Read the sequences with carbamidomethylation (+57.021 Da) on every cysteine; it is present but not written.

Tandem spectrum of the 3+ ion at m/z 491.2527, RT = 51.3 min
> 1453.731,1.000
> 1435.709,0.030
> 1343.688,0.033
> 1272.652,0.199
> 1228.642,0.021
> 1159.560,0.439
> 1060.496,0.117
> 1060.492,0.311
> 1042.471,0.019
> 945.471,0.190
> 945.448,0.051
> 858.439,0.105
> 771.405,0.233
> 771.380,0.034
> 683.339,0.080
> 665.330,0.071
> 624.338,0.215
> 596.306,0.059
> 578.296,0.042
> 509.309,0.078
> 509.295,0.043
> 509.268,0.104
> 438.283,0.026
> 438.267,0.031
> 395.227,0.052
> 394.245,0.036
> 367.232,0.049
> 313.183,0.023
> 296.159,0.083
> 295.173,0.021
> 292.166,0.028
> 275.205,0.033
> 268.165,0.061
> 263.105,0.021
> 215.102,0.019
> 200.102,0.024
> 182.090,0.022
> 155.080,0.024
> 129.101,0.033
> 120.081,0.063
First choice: QAIVDSSFDAYKK, probability 0.99
Modified residues: none | Molecular formula: C66H102N16O22 | Explained intensity: 58% | Precursor neutral mass: 1470.736 Da | Residues whose order the peaks leave open: none
Ion assignments: 1159.560 y(10) | 771.405 y(6) | 624.338 y(5) | 1272.652 y(11) | 945.471 y(8) | 1060.496 y(9) | 858.439 y(7) | 509.268 b(5)-H2O | 296.159 b(3)-NH3 | 683.339 b(7)-H2O | 509.309 y(4) | 120.081 F immonium | 596.306 b(6)-H2O | 395.227 b(4)-NH3 | 945.448 b(9)-H2O | 394.245 b(4)-H2O | 1343.688 y(12) | 275.205 y(2) | 129.101 y(1)-H2O | 438.267 y(3) | 292.166 int. YK | 200.102 b(2) | 313.183 b(3) | 182.090 b(2)-H2O | 263.105 int. FD | 295.173 b(3)-H2O | 215.102 int. VD | 1042.471 y(9)-H2O

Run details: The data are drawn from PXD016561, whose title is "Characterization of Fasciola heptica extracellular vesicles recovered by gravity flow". The sample material stems from Fasciola hepatica. The sample: material: extracellular vesicles from excretory-secretory products; time: adult stage, 5 h culture; extract: gravity flow dialysis isolation. Protease: trypsin.